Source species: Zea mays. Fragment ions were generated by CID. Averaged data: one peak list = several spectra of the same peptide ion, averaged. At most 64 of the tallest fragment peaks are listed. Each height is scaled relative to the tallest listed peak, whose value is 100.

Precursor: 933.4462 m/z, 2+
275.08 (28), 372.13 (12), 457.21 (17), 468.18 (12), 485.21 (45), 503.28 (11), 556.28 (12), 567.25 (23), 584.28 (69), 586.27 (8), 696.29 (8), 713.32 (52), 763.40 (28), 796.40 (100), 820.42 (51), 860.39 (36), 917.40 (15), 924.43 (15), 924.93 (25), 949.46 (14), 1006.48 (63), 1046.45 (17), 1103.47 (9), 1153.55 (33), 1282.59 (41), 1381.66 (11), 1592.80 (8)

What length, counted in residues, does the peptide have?
The peptide has 16 residues.

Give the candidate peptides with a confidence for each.
C(cam)NPLVEFGEGPYNTIR
Certainty: very strong, 99%

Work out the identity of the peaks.
503.28: y4 | 763.40: y6 | 820.42: y7 | 949.46: y8 | 1006.48: y9 | 1153.55: y10 | 1282.59: y11 | 1381.66: y12 | 796.40: y14^2 | 275.08: b2 | 372.13: b3 | 485.21: b4 | 584.28: b5 | 713.32: b6 | 860.39: b7 | 917.40: b8 | 1046.45: b9 | 1103.47: b10 | 468.18: b4-NH3 | 567.25: b5-NH3 | 696.29: b6-NH3 | 457.21: a4 | 556.28: a5 | 924.43: parent-H2O^2 | 924.93: parent-NH3^2

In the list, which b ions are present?
b2, b3, b4, b5, b6, b7, b8, b9 and b10.

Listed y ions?
y4, y6, y7, y8, y9, y10, y11, y12 and y14.

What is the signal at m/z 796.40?
m/z: 796.40 | Ion: y14^2 | Description: the last 14 residues (PLVEFGEGPYNTIR), charge 2+